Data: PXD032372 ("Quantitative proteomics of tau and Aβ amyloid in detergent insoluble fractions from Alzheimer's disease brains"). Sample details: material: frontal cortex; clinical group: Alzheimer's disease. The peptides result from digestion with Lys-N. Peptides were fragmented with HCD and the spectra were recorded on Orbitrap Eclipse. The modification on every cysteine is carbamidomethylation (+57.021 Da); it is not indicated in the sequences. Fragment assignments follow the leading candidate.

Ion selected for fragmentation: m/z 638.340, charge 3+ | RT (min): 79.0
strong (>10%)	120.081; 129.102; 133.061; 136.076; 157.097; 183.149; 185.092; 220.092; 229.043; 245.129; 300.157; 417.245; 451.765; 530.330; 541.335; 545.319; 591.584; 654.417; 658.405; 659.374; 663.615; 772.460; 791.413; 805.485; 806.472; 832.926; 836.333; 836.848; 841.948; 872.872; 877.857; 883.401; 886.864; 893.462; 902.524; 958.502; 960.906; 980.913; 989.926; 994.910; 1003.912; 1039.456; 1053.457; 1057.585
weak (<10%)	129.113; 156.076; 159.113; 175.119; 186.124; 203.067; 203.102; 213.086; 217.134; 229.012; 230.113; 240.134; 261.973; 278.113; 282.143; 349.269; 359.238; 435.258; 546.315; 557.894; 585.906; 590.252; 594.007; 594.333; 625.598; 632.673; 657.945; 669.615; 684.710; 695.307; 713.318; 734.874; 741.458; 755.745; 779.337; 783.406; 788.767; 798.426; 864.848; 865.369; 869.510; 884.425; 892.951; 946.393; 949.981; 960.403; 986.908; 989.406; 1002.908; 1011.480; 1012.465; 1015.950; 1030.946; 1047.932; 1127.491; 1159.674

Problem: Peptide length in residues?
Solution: Length: 15 residues.

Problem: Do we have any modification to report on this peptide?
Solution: No modifications to list.

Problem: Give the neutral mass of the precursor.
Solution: Mass (neutral) 1911.998 Da, computed as (m/z − 1.00728) × 3.

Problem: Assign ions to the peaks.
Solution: 120.081 (imm F) | 129.113 (imm R) | 136.076 (imm Y) | 175.119 (y1) | 359.238 (y3) | 451.765 (y7 2+) | 545.319 (y4) | 590.252 (b5-NH3) | 632.673 (parent-NH3 3+) | 658.405 (y5) | 783.406 (y12-H2O 2+) | 805.485 (y6) | 865.369 (b7-H2O) | 883.401 (b7) | 892.951 (y14 2+) | 902.524 (y7) | 1011.480 (b8) | 1159.674 (y9)

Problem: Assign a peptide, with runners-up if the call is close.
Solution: KSNYNFEKPFLWLAR (secure)
Apparently also in the isolation window: KADLLLSTQPGREEGSPLELERL, charge 4, m/z 638.60; its peaks: 417.245 (y3) | 530.330 (y4) | 541.335 (b5) | 654.417 (b6) | 659.374 (y5) | 772.460 (y6) | 869.510 (y7)